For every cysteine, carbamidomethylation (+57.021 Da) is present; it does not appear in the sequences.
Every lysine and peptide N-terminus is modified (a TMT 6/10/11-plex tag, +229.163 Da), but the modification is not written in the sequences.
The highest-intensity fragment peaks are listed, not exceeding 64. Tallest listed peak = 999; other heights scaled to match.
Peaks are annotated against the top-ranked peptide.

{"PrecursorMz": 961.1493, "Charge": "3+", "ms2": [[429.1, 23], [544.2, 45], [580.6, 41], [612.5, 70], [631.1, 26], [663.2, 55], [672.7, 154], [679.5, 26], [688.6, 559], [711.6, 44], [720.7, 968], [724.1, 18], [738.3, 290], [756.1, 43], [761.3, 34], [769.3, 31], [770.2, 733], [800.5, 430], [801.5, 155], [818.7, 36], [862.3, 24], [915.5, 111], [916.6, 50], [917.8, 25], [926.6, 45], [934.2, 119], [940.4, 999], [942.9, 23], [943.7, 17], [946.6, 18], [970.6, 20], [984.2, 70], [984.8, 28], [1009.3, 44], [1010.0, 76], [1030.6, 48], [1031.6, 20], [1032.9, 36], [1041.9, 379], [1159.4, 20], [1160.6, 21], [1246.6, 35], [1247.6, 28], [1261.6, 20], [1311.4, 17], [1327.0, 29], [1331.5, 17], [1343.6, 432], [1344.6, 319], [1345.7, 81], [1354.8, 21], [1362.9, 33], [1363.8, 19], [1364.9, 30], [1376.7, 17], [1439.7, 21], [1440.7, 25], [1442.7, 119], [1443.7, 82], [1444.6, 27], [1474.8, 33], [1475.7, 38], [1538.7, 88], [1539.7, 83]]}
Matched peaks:
800.5	y7
915.5	y8
1030.6	y9
1159.4	y10
580.6	y10^2
1246.6	y11
1343.6	y12
672.7	y12^2
1442.7	y13
688.6	b2
612.5	b6^2
1439.7	b8
720.7	b8^2
1538.7	b9
770.2	b9^2
926.6	b12^2
984.2	b13^2
1041.9	b14^2
801.5	y7 isotope
1031.6	y9 isotope
1247.6	y11 isotope
1344.6	y12 isotope
1443.7	y13 isotope
1539.7	b9 isotope
Candidate: TKM(+15.99)VCETDVPSEDDPTQLVSR
Confidence: near certain
Modifications: oxidation on M3 | Formula: C114[13C]8H203N29[15N]2O44S2 | Precursor error: +0.3 ppm | Matched intensity: 66% | Bonds covered: 9 of 20 | Protein match: DNA-directed RNA polymerase II subunit RPB1 (RPO21, P04050) | Residues: 144-164

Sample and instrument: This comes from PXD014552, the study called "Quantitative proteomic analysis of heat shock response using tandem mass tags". The biological source of the sample is Saccharomyces cerevisiae. Reduction (TCEP), alkylation (iodoacetamide), chloroform-methanol cleanup, trypsin digestion, Sep-Pak desalting, TMT 2-plex labelling, basic-pH C18 fractionation into super-fractions, nano-LC C18 on Orbitrap Fusion/Lumos with CID MS2 ion trap and SPS-HCD MS3 (multinotch). Experimental condition: run type: fraction series; method: TMT 2-plex, multinotch SPS-MS3, Orbitrap Fusion; fraction: super-fraction 11. Fragment tolerance: 0.5 m/z.